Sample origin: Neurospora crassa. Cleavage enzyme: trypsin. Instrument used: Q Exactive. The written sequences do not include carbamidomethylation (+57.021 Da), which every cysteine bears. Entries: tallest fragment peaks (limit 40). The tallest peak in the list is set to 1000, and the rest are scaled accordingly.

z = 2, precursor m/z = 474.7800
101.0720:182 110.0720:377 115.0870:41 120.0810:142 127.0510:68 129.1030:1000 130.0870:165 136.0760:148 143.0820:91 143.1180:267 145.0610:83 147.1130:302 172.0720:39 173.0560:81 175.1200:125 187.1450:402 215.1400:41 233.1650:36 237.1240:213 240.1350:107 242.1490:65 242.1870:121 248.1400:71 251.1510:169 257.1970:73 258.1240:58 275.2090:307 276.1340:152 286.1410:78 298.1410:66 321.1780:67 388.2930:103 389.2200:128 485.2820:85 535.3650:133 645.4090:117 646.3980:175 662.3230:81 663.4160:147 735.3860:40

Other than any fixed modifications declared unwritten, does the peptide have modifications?
Nope.

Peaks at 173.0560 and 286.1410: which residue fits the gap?
Here the gap is 113.0850, a match for leucine or isoleucine (L/I) with its residue mass of 113.0841.

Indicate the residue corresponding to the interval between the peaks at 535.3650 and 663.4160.
Observed 128.0510, residue mass 128.0586, matched to glutamine (Q).

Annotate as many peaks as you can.
147.11: y1, 275.21: y2, 388.29: y3, 535.37: y4, 663.42: y5, 173.06: b2, 286.14: b3, 129.10: y1-H2O, 130.09: y1-NH3, 257.20: y2-H2O, 646.40: y5-NH3, 145.06: a2, 389.22: int. IQF, 101.07: Imm-Q, 120.08: Imm-F

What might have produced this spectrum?
DGIQFIKK (0.99)

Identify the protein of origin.
Probable protein transport protein Sec61 subunit gamma (9G6.310, Q9C2D4), residues 18 to 25.

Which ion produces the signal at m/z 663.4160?
The ion observed at m/z 663.4160 is y5. It represents the last 5 residues (QFIKK), charge 1+.